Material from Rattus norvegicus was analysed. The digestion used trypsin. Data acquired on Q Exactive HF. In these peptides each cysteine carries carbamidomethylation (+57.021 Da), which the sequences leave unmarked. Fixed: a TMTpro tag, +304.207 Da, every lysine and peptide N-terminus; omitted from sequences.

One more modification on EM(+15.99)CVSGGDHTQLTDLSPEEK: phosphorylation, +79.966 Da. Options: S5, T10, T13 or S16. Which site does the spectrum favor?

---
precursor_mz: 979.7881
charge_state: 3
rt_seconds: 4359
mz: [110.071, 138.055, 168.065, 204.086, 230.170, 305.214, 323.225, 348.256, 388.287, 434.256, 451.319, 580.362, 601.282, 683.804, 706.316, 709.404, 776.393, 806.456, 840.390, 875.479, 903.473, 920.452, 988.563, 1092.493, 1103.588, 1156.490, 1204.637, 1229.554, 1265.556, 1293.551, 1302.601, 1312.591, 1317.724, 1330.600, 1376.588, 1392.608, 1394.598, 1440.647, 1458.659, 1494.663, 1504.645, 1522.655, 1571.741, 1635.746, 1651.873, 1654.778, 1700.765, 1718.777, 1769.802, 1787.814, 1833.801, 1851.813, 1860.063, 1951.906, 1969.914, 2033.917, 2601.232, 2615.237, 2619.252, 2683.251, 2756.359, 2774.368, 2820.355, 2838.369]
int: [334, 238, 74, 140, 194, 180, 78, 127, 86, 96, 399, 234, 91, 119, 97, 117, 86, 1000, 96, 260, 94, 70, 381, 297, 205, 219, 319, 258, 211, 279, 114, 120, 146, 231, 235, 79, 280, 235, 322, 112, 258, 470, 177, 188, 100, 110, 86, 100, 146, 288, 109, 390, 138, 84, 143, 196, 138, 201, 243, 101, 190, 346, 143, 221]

S16, not T13, is consistent with y7++ at 601.282 and b14 at 1851.813. Placement on S16 fits b10 at 1394.598, b11 at 1522.655 and b14 at 1851.813; placement on T10 does not. Supporting ion data: b10 at 1394.598, b11 at 1522.655 and b14 at 1851.813. Fit: S16, not S5. S16 is the site: EM(+15.99)CVSGGDHTQLTDLS(+79.97)PEEK.

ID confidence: 0.99
Marked peaks: {"imm(H)": 110.071, "cleaved tag": 305.214, "b1": 434.256, "y1": 451.319, "y2": 580.362, "y7++": 601.282, "y3": 709.404, "b4-CH4SO": 776.393, "y4": 806.456, "b4": 840.390, "y5-H3PO4": 875.479, "y6-H3PO4": 988.563, "b8-CH4SO": 1092.493, "y7-H3PO4": 1103.588, "b8": 1156.490, "y8-H3PO4": 1204.637, "b9-CH4SO": 1229.554, "a9": 1265.556, "b9": 1293.551, "y8": 1302.601, "y9-H3PO4": 1317.724, "b10-CH4SO": 1330.600, "b10-H2O": 1376.588, "b10": 1394.598, "b11-CH4SO": 1458.659, "a11": 1494.663, "b11-H2O": 1504.645, "b11": 1522.655, "b12-CH4SO": 1571.741, "b12": 1635.746, "b13-H2O": 1718.777, "b14-CH4SO": 1787.814, "b14-H2O": 1833.801, "b14": 1851.813, "b16-H3PO4": 2033.917}